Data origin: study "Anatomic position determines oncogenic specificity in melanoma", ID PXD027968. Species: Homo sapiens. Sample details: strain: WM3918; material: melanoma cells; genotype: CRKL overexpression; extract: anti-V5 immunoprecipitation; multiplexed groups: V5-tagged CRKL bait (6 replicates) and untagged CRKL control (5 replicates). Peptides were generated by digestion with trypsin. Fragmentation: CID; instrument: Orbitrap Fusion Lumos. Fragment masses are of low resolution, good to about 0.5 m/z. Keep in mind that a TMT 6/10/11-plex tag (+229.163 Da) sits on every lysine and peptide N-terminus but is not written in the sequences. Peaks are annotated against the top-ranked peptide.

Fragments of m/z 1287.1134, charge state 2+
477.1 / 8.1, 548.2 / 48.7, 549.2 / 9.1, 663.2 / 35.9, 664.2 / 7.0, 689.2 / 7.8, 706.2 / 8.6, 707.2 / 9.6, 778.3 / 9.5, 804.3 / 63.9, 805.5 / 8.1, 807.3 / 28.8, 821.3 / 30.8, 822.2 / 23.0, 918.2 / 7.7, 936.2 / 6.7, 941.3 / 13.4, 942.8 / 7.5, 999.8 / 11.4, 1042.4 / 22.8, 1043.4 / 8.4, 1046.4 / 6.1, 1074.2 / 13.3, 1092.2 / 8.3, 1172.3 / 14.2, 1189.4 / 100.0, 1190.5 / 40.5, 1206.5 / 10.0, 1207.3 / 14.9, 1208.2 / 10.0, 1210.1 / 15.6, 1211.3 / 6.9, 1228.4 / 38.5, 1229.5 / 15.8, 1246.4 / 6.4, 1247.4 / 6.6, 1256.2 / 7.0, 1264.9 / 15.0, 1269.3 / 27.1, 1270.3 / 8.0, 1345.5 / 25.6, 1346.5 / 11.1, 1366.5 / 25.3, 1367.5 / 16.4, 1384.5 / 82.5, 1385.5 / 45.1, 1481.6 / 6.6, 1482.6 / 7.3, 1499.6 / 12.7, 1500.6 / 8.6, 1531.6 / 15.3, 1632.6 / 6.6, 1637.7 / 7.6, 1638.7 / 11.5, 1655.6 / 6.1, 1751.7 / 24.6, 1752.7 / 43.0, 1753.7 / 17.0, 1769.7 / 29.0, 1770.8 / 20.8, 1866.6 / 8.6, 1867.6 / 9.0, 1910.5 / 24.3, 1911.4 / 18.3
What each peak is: y2+ = 477.1, y3+ = 548.2, y3+ M+1 = 549.2, y4+ = 663.2, b4+ = 689.2, y5+ = 778.3, b5+ = 804.3, b5+ M+1 = 805.5, b6+ = 918.2, y6+ = 941.3, y15++ = 942.8, y16++ = 999.8, y7+ = 1042.4, y7+ M+1 = 1043.4, a8+ = 1046.4, b8+ = 1074.2, b9-NH3+ = 1172.3, b9+ = 1189.4, b9+ M+1 = 1190.5, y8-NH3+ = 1211.3, y8+ = 1228.4, y8+ M+1 = 1229.5, b10+ = 1246.4, b11+ = 1345.5, b11+ M+1 = 1346.5, y10-H2O+ = 1366.5, y10+ = 1384.5, y10+ M+1 = 1385.5, y11-H2O+ = 1481.6, y11-NH3+ = 1482.6, y11+ = 1499.6, y11+ M+1 = 1500.6, b12+ = 1531.6, b13+ = 1632.6, y13-H2O+ = 1637.7, y13-NH3+ = 1638.7, y13+ = 1655.6, y14-H2O+ = 1751.7, y14-NH3+ = 1752.7, y14-NH3+ M+1 = 1753.7, y14+ = 1769.7, y14+ M+1 = 1770.8
Interpretation: Q(-17.03)YANDNGVDGVWTYDDATK [very low]; else QYAN(-17.03)DNGVDGVWTYDDATK [very low]; else QYANDN(-17.03)GVDGVWTYDDATK [very low]
Too few site-determining ions to place the modification firmly.
Precursor neutral mass: 2572.212 Da